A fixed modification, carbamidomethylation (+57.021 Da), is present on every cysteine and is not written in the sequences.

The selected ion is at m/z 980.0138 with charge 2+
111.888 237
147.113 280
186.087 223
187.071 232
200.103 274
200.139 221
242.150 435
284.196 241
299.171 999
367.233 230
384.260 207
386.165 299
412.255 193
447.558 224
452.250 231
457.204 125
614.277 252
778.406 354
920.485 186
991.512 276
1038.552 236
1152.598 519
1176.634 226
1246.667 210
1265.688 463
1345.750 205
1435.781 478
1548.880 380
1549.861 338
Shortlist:
- AGAADEVVAAIAAAGGEAFAVK - good, 90%
Modifications: none; Calculated mass: 1958.0109 Da; Precursor error: +1.1 ppm; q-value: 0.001; Measured neutral mass: 1958.013 Da; Peptide ends: one end was not made by the enzyme
Peak labels:
147.11: y(1)
186.09: int(AGG)
200.10: b(3)
242.15: int(VAA)
386.17: b(5)
614.28: b(7)
778.41: y(8)
920.49: y(10)
991.51: y(11)
1246.67: y(14)
1345.75: y(15)

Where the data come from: Source species: Synechococcus elongatus PCC 7942 = FACHB-805. enzyme=trypsin. Spectra from Q Exactive.